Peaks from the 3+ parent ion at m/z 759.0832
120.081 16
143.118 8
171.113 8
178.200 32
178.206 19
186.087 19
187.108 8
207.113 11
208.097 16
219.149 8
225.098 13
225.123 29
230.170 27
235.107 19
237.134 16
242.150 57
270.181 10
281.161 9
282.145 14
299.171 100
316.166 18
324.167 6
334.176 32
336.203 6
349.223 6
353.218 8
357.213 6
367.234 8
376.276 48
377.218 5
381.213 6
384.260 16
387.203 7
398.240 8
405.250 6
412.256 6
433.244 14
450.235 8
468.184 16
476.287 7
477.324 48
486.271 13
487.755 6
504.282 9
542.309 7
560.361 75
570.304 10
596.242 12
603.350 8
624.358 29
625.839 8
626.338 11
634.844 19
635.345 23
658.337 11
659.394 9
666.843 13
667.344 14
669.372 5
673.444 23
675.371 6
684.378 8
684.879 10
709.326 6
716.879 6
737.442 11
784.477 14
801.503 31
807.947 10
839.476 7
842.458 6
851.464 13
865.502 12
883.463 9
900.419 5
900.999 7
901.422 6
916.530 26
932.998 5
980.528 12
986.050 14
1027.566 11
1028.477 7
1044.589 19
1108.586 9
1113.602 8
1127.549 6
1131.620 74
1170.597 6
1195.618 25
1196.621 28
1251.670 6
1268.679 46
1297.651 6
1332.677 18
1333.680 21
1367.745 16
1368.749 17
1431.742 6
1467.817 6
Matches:
- LQGLVSFVVHSQDQIM[Oxidation]TK[TMT6plex] (very high)
Mods: oxidation on M16 and a TMT 6/10/11-plex tag on K18 | Error: +1.4 ppm | Bonds covered: 13 of 17 | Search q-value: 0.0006 | Protein match: Glycine N-acyltransferase (Glyat, Q91XE0) | Residues: 239-256 | Precursor neutral mass: 2274.228 Da
Matched peaks: F immonium 120.081, b2-NH3 225.123, whole tag 230.170, b2 242.150, int. GLV 270.181, b3-H2O 281.161, b3-NH3 282.145, b3 299.171, int. VSF-H2O 316.166, int. VHS 324.167, int. VSF 334.176, int. VVH 336.203, int. GLVS 357.213, y1 376.276, a4 384.260, int. QGLV 398.240, b4 412.256, int. VSFV 433.244, int. HSQD 468.184, y2 477.324, y3-CH4SO 560.361, y3 624.358, y9-CH4SO^2 634.844, y9-CH4SO^2 isotope 635.345, y9^2 666.843, y9^2 isotope 667.344, y4-CH4SO 673.444, y4 737.442, y5-CH4SO 801.503, y5 865.502, y6-CH4SO 916.530, y6 980.528, y7-CH4SO 1044.589, y7 1108.586, y8-CH4SO 1131.620, y8 1195.618, y8 isotope 1196.621, y9-CH4SO 1268.679, y9 1332.677, y9 isotope 1333.680, y10-CH4SO 1367.745, y10-CH4SO isotope 1368.749, y10 1431.742

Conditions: The sample was sourced from Mus musculus. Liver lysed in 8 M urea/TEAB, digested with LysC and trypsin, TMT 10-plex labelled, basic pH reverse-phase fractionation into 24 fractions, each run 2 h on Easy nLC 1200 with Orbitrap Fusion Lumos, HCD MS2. Experimental condition: run type: fraction series; material: liver; genotype: Hlcs floxed; time: 24 h fasted; tmt mix: eGFP-injected control and iCre-injected Hlcs liver knockout; fraction: 8. The sample was digested using trypsin. MS instrument: Orbitrap Fusion Lumos | fragmentation: HCD.